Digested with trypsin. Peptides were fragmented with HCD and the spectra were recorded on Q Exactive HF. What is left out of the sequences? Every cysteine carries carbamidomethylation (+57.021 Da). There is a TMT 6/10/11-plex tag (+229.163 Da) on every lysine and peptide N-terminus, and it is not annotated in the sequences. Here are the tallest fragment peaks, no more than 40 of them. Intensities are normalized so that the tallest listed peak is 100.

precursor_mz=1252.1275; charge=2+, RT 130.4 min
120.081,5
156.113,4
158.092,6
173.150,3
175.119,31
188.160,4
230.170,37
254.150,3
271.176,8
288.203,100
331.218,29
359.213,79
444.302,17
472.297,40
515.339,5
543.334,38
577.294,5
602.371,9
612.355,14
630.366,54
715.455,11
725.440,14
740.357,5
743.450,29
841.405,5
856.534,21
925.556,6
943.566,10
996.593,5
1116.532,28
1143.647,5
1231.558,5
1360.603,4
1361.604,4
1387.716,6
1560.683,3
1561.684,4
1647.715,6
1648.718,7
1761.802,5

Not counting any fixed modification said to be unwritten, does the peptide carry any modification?
No.

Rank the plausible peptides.
EIASLLSAEEDFQTYSSDLR [very strong]

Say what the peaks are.
y(1) at 175.12, y(2) at 288.20, y(5) at 577.29, y(6) at 740.36, y(7) at 841.41, y(9) at 1116.53, y(10) at 1231.56, y(11) at 1360.60, y(13) at 1560.68, y(14) at 1647.72, b(1) at 359.21, b(2) at 472.30, b(3) at 543.33, b(4) at 630.37, b(5) at 743.45, b(6) at 856.53, b(7) at 943.57, b(9) at 1143.65, b(11) at 1387.72, y(1)-NH3 at 158.09, y(2)-NH3 at 271.18, b(4)-H2O at 612.36, b(5)-H2O at 725.44, b(7)-H2O at 925.56, b(8)-H2O at 996.59, a(1) at 331.22, a(2) at 444.30, a(3) at 515.34, a(4) at 602.37, a(5) at 715.46, imm F at 120.08, tag ion at 230.17, y(11) isotope at 1361.60, y(13) isotope at 1561.68, y(14) isotope at 1648.72

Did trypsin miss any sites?
There are none.

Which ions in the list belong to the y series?
y1, y2, y5, y6, y7, y9, y10, y11, y13 and y14.

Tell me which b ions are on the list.
b1, b2, b3, b4, b5, b6, b7, b9 and b11.